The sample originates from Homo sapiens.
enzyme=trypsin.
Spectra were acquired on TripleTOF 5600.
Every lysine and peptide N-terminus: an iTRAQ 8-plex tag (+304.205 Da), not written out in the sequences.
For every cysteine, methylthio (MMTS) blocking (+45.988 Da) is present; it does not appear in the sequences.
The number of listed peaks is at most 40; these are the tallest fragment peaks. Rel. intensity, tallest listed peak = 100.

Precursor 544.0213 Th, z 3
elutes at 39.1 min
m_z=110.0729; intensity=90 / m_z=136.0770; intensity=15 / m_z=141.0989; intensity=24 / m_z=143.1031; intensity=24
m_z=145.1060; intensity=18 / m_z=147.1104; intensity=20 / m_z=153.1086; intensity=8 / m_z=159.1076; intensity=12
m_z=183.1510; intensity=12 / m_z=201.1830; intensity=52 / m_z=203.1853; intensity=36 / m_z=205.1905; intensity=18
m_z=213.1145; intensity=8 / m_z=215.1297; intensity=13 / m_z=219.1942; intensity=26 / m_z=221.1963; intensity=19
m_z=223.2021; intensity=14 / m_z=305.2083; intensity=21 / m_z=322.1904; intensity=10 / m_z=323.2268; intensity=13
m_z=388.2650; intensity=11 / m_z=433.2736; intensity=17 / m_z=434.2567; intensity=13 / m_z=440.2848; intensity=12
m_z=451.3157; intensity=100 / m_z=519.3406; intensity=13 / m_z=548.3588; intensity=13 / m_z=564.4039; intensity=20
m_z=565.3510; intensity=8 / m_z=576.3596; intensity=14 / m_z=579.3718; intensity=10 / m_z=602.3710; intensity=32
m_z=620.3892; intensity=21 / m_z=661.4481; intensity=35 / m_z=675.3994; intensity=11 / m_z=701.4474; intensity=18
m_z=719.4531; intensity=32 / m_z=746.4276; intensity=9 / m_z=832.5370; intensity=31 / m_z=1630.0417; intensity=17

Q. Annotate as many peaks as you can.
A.
110.07 immonium H
305.21 tag ion
451.32 y1
519.34 b2
564.40 y2
602.37 b3-H2O
620.39 b3
661.45 y3
701.45 b4-H2O
719.45 b4
832.54 b5
1630.04 p

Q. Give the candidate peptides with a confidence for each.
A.
1. TLTVLHPLK [99%]

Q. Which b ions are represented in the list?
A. b2, b3, b4 and b5.

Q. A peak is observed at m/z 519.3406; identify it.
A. m/z 519.3406 = b2; the first 2 residues (TL), charge 1+.